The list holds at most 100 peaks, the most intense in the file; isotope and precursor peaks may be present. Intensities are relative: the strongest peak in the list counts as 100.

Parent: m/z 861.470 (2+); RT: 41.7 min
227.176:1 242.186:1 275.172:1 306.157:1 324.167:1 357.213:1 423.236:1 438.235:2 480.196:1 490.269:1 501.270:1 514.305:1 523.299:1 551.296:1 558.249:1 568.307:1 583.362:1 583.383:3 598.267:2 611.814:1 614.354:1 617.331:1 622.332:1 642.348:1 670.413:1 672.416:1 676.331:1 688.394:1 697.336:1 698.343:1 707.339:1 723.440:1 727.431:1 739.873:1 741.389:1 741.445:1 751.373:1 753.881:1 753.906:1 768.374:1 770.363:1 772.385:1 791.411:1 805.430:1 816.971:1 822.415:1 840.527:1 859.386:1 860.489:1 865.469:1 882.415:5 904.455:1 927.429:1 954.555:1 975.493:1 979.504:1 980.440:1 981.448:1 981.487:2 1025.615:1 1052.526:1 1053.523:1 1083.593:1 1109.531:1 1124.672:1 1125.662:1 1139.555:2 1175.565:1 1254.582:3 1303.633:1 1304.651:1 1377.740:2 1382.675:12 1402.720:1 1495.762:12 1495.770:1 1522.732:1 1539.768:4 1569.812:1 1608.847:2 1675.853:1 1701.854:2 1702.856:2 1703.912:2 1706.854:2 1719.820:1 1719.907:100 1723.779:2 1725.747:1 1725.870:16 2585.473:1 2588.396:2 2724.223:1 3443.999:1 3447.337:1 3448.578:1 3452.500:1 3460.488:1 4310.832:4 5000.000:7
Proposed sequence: IIIKDSAVNAVC(+57.02)YGAK
Match probability: 99%
Modified residues: carbamidomethylation on C12
Calculated monoisotopic mass: 1720.9182 Da
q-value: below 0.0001
Measured neutral mass: 1720.925 Da
Peak identities: 227.176 [b2], 275.172 [y3], 357.213 [IKD internal], 438.235 [y4], 480.196 [VC(+57.02)YG internal], 583.383 [b5], 598.267 [y5], 670.413 [b6], 697.336 [y6], 698.343 [y6 isotope], 723.440 [b7-18], 739.873 [y14-17^2], 768.374 [y7], 840.527 [b8], 882.415 [y8], 981.487 [y9], 1052.526 [y10], 1124.672 [b11], 1139.555 [y11], 1254.582 [y12], 1382.675 [y13], 1495.762 [y14], 1608.847 [y15]

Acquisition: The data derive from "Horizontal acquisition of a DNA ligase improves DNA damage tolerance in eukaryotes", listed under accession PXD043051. Sampled organism(s): Adineta vaga. Enzymatic digestion was performed using trypsin. Instrument for these spectra: timsTOF Pro.